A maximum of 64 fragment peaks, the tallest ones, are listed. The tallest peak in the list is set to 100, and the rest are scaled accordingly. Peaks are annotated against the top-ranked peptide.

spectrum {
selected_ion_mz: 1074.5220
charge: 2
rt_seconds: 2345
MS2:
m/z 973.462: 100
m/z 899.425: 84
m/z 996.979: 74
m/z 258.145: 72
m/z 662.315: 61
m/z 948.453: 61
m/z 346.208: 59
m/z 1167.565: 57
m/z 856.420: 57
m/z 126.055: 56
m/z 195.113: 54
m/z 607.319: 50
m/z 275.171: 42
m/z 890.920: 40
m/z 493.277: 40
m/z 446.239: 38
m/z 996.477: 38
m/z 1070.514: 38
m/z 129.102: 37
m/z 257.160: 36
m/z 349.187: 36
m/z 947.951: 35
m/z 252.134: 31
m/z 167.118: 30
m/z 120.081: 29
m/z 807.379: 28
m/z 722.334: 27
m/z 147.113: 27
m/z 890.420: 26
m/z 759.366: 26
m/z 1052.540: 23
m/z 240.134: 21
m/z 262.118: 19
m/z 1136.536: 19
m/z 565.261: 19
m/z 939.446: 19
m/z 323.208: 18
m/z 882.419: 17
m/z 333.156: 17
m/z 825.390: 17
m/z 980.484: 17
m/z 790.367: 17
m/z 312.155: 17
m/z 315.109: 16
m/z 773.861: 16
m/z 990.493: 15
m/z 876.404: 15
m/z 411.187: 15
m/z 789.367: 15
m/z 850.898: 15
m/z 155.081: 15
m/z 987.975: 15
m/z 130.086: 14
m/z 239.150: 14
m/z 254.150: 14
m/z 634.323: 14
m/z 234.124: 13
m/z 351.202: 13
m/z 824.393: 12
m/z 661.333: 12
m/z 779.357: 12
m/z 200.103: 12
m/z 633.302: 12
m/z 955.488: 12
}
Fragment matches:
m/z 147.113: y1 +K
m/z 275.171: y2 +Q
m/z 346.208: y3 +A
m/z 493.277: y4 +F
m/z 607.319: y5 +N
m/z 825.390: y6 +W(+31.99)
m/z 1136.536: y9 +PVD
m/z 773.861: y13^2+
m/z 850.898: y15^2+ +PG
m/z 899.425: y16^2+ +P
m/z 947.951: y17^2+ +P
m/z 996.477: y18^2+ +P
m/z 254.150: b3 +GVP
m/z 351.202: b4 +P
m/z 130.086: y1-17
m/z 257.160: y2-18
m/z 258.145: y2-17
m/z 890.420: y16-18^2+
m/z 890.920: y16-17^2+
m/z 939.446: y17-17^2+
m/z 129.102: a2
m/z 323.208: a4
m/z 252.134: int. PPG
m/z 312.155: int. PVD
m/z 333.156: int. NFA
m/z 349.187: int. PPPG
m/z 411.187: int. PPSE
m/z 446.239: int. PPPPG
m/z 565.261: int. PGPPSE
m/z 120.081: imm. F
m/z 948.453: y17^2+ M+1
m/z 996.979: y18^2+ M+1
ID: GVPPPPGPPSEPVDW(+31.99)NFAQK (confidence 0.90)
Calculated mass: 2147.0324 Da; Mass error: -1.4 ppm; Matched intensity: 56%; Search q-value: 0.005; Source protein: Kinesin-like protein KIF1C (KIF1C, O43896); Protein positions: 610-629; Taxon: Homo sapiens

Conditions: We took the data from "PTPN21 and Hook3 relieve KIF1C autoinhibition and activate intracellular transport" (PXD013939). The sample was taken from Homo sapiens. The sample: material: purified recombinant KIF1C-GFP; treatment: none (KIF1C alone); salt: 150 mM NaCl. enzyme=trypsin. MS/MS acquired on Orbitrap Fusion.